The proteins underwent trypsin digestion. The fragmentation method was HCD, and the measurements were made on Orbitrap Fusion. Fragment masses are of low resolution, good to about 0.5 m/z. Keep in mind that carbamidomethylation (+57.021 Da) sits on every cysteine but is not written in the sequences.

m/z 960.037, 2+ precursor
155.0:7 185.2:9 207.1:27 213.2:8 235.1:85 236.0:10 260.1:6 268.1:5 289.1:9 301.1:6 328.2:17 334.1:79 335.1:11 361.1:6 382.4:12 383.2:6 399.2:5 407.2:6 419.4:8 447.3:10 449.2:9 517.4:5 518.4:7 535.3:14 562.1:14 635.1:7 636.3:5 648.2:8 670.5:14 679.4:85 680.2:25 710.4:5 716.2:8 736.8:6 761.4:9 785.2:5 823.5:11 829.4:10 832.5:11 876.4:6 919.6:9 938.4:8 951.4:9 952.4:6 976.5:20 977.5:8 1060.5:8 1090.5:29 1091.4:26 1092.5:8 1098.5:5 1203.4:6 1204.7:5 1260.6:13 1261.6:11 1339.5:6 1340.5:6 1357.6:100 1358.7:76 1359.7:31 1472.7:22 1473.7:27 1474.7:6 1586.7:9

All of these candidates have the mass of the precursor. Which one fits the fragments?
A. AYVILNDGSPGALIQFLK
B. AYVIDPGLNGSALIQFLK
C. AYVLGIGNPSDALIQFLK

B fits best. Count the b and y ions that match: 13 for A, 21 for B and 12 for C.

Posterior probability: 0.99
Ion assignments:
- y2, 260.1
- y3, 407.2
- y4, 535.3
- y5, 648.2
- y6, 761.4
- y7, 832.5
- y8, 919.6
- y9, 976.5
- y10, 1090.5
- y12, 1260.6
- y13, 1357.6
- y13++, 679.4
- y14, 1472.7
- y14++, 736.8
- b2, 235.1
- b3, 334.1
- b4, 447.3
- b5, 562.1
- b7, 716.2
- b8, 829.4
- y4-H2O, 517.4
- y4-NH3, 518.4
- y13-H2O, 1339.5
- y13-H2O++, 670.5
- a2, 207.1
- y9 iso1, 977.5
- y12 iso1, 1261.6
- y13 iso1, 1358.7